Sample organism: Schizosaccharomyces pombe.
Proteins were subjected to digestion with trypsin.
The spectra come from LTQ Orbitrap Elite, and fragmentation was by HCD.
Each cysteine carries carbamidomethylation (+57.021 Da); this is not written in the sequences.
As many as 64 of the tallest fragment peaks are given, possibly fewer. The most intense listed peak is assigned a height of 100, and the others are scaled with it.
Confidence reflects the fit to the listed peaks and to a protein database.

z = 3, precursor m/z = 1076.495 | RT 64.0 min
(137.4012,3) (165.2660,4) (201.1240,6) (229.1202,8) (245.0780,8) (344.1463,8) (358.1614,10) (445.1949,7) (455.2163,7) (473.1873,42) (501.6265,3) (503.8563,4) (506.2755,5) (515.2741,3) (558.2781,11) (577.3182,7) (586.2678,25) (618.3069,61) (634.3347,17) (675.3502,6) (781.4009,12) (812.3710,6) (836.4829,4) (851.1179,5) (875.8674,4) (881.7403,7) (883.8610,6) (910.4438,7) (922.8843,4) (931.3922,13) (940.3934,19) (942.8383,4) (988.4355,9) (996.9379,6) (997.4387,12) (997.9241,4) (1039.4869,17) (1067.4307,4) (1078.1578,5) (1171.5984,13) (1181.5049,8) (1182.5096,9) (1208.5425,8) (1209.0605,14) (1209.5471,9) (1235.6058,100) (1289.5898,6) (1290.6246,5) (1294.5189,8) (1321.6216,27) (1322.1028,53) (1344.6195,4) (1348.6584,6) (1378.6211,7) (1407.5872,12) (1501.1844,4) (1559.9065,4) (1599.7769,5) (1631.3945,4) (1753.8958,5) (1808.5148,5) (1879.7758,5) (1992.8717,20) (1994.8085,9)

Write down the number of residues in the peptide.
It has 28 residues.

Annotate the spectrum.
201.1240 is a2, 229.1202 is b2, 245.0780 is internal DE, 344.1463 is b3, 358.1614 is internal IDE, 445.1949 is a4, 455.2163 is internal DELP, 473.1873 is b4, 506.2755 is y4, 558.2781 is a5, 577.3182 is y5, 586.2678 is b5, 618.3069 is y11++, 634.3347 is y6, 781.4009 is y7, 812.3710 is b7, 875.8674 is b15++, 910.4438 is y8, 931.3922 is b16-H2O++, 940.3934 is b16++, 988.4355 is b17-NH3++, 996.9379 is b17++, 997.4387 is b17++ iso1, 1039.4869 is y9, 1208.5425 is y21++, 1235.6058 is y11, 1321.6216 is y23++, 1879.7758 is b16, 1992.8717 is b17

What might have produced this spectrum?
- DIDELPEPSNM(+15.99)KDYSEIPVEEFGAAM(+15.99)LR (confidence 99%)

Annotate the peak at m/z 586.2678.
At m/z 586.2678: b5, corresponding to the first 5 residues (DIDEL), charge 1+.